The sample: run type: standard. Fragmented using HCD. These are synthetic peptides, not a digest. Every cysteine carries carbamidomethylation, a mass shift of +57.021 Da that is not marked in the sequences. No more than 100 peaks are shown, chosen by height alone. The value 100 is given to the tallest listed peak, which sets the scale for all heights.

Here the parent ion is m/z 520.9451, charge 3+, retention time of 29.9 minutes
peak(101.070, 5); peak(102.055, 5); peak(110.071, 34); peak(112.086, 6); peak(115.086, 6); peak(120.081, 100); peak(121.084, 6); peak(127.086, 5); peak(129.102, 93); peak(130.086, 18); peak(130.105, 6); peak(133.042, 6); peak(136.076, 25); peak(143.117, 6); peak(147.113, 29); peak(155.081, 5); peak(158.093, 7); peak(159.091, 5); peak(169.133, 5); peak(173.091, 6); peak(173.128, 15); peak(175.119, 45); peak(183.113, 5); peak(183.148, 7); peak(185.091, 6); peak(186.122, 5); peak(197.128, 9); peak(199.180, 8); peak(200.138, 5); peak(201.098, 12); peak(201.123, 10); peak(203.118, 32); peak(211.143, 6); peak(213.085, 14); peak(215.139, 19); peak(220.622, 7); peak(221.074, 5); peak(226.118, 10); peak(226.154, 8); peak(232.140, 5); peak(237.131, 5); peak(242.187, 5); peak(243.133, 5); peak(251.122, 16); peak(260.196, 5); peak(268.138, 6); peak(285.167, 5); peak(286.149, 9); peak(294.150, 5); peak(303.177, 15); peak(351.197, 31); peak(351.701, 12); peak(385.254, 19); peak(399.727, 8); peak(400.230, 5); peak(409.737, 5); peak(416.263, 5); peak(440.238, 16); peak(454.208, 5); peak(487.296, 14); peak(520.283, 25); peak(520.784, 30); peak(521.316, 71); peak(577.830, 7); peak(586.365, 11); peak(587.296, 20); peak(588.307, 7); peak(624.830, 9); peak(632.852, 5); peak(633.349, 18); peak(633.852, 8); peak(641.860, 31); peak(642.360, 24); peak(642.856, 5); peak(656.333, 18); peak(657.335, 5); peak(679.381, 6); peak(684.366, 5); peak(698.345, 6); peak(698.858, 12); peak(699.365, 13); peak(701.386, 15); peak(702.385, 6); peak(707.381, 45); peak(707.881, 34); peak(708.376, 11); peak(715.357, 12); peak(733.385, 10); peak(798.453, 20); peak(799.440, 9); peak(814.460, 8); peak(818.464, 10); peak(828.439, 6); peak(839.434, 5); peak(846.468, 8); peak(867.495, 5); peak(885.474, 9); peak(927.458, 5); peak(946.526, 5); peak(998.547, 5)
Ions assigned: 101.07 -> imm. Q; 110.07 -> imm. H; 112.09 -> imm. R-NH3; 120.08 -> imm. F; 121.08 -> imm. F+i; 158.09 -> y1-NH3; 175.12 -> y1; 220.62 -> y3²⁺; 251.12 -> a2; 285.17 -> y2-H2O; 286.15 -> y2-NH3; 303.18 -> y2; 440.24 -> y3; 577.83 -> y9²⁺; 587.30 -> y4; 633.35 -> y10-NH3²⁺; 633.85 -> y10-NH3²⁺+i; 641.86 -> y10²⁺; 642.36 -> y10²⁺+i; 642.86 -> y10²⁺+2i; 698.35 -> y5-NH3; 698.86 -> y11-NH3²⁺; 699.37 -> y11-NH3²⁺+i; 707.38 -> y11²⁺; 707.88 -> y11²⁺+i; 708.38 -> y11²⁺+2i; 715.36 -> y5; 733.39 -> b6; 828.44 -> y6; 846.47 -> b7; 885.47 -> y7; 998.55 -> y8
Top hit: FMQRIGLQFHQR [99%]
PTMs: none
Observed mass: 1559.813 Da
Residues the ladder does not order: none